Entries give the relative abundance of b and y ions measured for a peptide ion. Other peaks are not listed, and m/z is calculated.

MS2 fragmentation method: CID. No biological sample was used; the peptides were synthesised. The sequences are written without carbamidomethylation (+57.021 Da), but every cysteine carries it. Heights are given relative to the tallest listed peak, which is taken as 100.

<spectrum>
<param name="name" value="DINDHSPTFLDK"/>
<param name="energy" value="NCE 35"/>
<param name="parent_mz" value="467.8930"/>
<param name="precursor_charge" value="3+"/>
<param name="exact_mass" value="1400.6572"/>
<mz>147.113 188.116 229.118 261.650 262.140 298.127 312.174 341.643 343.161 360.700 375.224 390.170 404.216 440.693 458.188 472.745 514.228 522.292 530.259 570.770 595.247 623.340 628.283 643.822 682.279 720.393 779.332 807.425 880.380 944.484 1027.448</mz>
<intensity>2 1 100 9 9 2 1 6 6 13 11 3 8 9 3 13 6 30 25 12 4 9 6 5 6 11 1 4 2 1 2</intensity>
<assignment>"y1" "y3^2" "b2" "y4^2" "y2" "b5^2" "y5^2" "b6^2" "b3" "y6^2" "y3" "b7^2" "y7^2" "b8^2" "b4" "y8^2" "b9^2" "y4" "y9^2" "b10^2" "b5" "y5" "b11^2" "y11^2" "b6" "y6" "b7" "y7" "b8" "y8" "b9"</assignment>
</spectrum>

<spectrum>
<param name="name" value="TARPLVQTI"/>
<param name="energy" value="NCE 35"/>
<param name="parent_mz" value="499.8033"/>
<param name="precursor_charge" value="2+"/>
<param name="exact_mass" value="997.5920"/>
<mz>173.092 233.150 270.169 319.703 329.193 361.208 383.732 413.761 434.256 460.277 539.330 573.361 638.398 670.413 766.457 826.515 867.505 897.552</mz>
<intensity>1 26 1 1 16 16 9 1 100 3 7 1 38 15 47 2 8 1</intensity>
<assignment>"b2" "y2" "b5^2" "b6^2" "b3" "y3" "b7^2" "y7^2" "b8^2" "y4" "b5" "y5" "b6" "y6" "b7" "y7" "b8" "y8"</assignment>
</spectrum>

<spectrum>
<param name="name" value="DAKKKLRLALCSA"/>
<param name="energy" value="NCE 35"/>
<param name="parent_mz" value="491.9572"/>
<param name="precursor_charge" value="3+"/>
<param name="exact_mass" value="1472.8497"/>
<mz>158.087 177.087 187.071 222.134 286.182 315.166 337.118 342.724 395.716 443.261 450.202 512.835 516.305 521.239 569.377 571.356 580.353 634.323 644.400 649.392 684.440 692.908 790.424 903.508 953.625 1024.663 1031.603</mz>
<intensity>1 15 2 1 1 1 6 1 2 2 18 11 2 1 62 2 7 1 10 88 26 100 1 1 1 1 1</intensity>
<assignment>"b3^2" "y2" "b2" "b4^2" "b5^2" "b3" "y3" "b6^2" "y7^2" "b4" "y4" "b9^2" "y9^2" "y5" "b10^2" "b5" "y10^2" "y6" "y11^2" "b11^2" "b6" "b12^2" "y7" "y8" "b8" "b9" "y9"</assignment>
</spectrum>

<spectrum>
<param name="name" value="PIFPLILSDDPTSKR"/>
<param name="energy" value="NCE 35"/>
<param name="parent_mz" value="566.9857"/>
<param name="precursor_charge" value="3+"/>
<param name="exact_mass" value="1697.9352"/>
<mz>175.119 211.144 246.150 294.677 303.214 352.190 358.213 390.246 409.704 453.220 455.265 491.294 509.762 566.304 588.346 622.846 671.372 681.433 703.373 744.906 794.517 801.448 818.400 881.549 905.432 996.576 1018.516 1111.603 1131.600 1244.684 1309.704 1396.736</mz>
<intensity>1 6 1 5 1 2 3 1 1 1 1 2 3 1 6 1 33 4 2 100 1 12 1 1 4 1 2 1 1 1 1 1</intensity>
<assignment>"y1" "b2" "y4^2" "y5^2" "y2" "y6^2" "b3" "y3" "y7^2" "y8^2" "b4" "y4" "y9^2" "y10^2" "y5" "y11^2" "y12^2" "b6" "y6" "y13^2" "b7" "y14^2" "y7" "b8" "y8" "b9" "y9" "b10" "y10" "y11" "b12" "b13"</assignment>
</spectrum>

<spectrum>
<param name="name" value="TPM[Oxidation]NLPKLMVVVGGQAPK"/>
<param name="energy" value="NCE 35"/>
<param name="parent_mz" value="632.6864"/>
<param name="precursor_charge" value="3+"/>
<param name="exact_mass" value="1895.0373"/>
<mz>199.108 222.134 244.166 250.645 279.156 315.203 328.690 346.143 378.224 443.261 456.255 460.186 493.279 500.283 521.775 549.821 557.304 571.309 573.270 620.843 656.373 662.394 670.323 670.377 698.888 755.441 775.958 791.428 798.418 826.947 849.476 854.509 875.473 898.002 911.502 985.550 1042.542 1098.634 1141.611 1226.729 1240.679 1323.782 1339.748 1436.866 1453.791</mz>
<intensity>3 1 8 1 1 4 6 2 3 3 7 4 2 18 6 4 100 24 33 34 70 8 74 74 8 33 5 7 4 21 35 18 5 3 3 2 4 1 6 1 4 1 1 1 1</intensity>
<assignment>"b2" "y4^2" "y2" "y5^2" "y6^2" "y3" "y7^2" "b3" "y8^2" "y4" "b8^2" "b4" "y10^2" "y5" "b9^2" "y11^2" "y6" "b10^2" "b5" "b11^2" "y7" "y13^2" "b6" "b12^2" "b13^2" "y8" "y15^2" "b15^2" "b7" "b16^2" "y16^2" "y9" "b17^2" "y17^2" "b8" "y10" "b9" "y11" "b10" "y12" "b11" "y13" "b12" "y14" "b14"</assignment>
</spectrum>

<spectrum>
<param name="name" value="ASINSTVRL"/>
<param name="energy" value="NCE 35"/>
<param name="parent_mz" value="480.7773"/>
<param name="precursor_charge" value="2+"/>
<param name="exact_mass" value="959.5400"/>
<mz>132.102 159.076 272.160 288.179 288.203 345.201 386.203 387.271 401.743 415.230 445.259 488.319 574.283 575.351 673.352 689.394 802.478 829.453 889.510</mz>
<intensity>1 6 6 37 37 2 23 31 96 77 14 35 5 63 9 100 18 17 1</intensity>
<assignment>"y1" "b2" "b3" "y5^2" "y2" "y6^2" "b4" "y3" "y7^2" "b8^2" "y8^2" "y4" "b6" "y5" "b7" "y6" "y7" "b8" "y8"</assignment>
</spectrum>

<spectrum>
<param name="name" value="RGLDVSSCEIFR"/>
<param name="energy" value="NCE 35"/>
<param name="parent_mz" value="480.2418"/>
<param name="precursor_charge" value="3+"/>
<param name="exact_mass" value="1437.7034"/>
<mz>175.119 214.130 218.139 271.158 314.674 322.187 327.214 358.190 362.676 406.192 435.271 438.206 442.241 449.708 499.242 502.727 541.309 556.756 559.269 564.314 613.298 628.341 632.803 715.373 724.345 811.377 875.404 898.409 1004.447 1117.531</mz>
<intensity>18 5 5 5 20 64 7 21 49 75 49 24 23 29 8 71 47 6 100 51 54 55 23 24 38 34 4 3 8 1</intensity>
<assignment>"y1" "b2" "y3^2" "b5^2" "b6^2" "y2" "b3" "b7^2" "y5^2" "y6^2" "y3" "b8^2" "b4" "y7^2" "y8^2" "b9^2" "b5" "y9^2" "b10^2" "y4" "y10^2" "b6" "b11^2" "b7" "y5" "y6" "b8" "y7" "b9" "b10"</assignment>
</spectrum>